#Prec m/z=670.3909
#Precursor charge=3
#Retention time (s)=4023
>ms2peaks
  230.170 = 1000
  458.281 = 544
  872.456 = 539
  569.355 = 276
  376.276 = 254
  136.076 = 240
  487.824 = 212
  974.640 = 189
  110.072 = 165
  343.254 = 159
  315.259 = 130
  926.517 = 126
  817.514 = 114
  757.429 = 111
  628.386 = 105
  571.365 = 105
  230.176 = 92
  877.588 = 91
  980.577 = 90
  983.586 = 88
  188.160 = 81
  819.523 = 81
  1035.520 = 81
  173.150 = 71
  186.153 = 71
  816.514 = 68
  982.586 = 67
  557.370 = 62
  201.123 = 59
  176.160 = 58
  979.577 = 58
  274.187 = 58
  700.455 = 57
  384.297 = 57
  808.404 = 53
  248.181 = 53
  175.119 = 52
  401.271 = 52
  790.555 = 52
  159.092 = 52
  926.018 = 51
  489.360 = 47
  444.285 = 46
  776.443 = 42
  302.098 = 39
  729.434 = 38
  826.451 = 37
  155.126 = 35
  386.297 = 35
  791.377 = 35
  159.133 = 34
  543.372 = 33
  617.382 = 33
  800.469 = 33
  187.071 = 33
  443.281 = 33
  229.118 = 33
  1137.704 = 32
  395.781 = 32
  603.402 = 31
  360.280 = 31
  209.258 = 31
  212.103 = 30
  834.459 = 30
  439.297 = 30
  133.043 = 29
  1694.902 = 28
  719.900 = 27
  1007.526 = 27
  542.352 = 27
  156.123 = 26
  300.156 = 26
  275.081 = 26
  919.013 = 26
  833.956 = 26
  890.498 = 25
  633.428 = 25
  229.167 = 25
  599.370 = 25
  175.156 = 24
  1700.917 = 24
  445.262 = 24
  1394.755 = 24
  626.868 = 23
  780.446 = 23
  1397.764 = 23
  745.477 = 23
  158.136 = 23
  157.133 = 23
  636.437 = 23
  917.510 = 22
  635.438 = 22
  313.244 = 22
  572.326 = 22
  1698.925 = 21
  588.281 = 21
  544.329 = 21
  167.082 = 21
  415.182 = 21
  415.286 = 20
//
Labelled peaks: imm(Y) 136.08, int GE 187.07, int DL-CO 201.12, int DL 229.12, intact tag 230.17, int LGE 300.16, int GED 302.10, a1 315.26, b1 343.25, y1 376.28, y3++ 395.78, int DLGE 415.18, int GK[TMT6plex] 415.29, y4++ 439.30, b2 458.28, y5++ 487.82, a3 543.37, y6++ 569.36, b3 571.37, int PSGK[TMT6plex] 599.37, y7++ 626.87, b4 628.39, y9++ 719.90, a5 729.43, b5 757.43, y10++ 776.44, y3 790.56, y11++ 833.96, y11++ isotope 834.46, b6 872.46, y4 877.59, y5 974.64, a7 1007.53, b7 1035.52, y6 1137.70
Possible sequences: {"[TMT6plex]-LDLGEDYPSGK[TMT6plex]K[TMT6plex]": "99%"}
PTMs: a TMT 6/10/11-plex tag on the N-terminus, a TMT 6/10/11-plex tag on K11 and a TMT 6/10/11-plex tag on K12
Molecular formula: C82[13C]12H152N17[15N]3O27
Calculated monoisotopic mass: 2008.1449 Da
Protein match: ATP-dependent RNA helicase DHX15 (DHX15, O43143)
Position in protein: 7-18
Organism: Homo sapiens
Neutral mass: 2008.151 Da

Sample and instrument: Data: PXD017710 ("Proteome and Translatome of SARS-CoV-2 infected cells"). The sample under study is from Homo sapiens. Digestion of the proteins employed trypsin. Spectra from Q Exactive HF, fragmentation method HCD.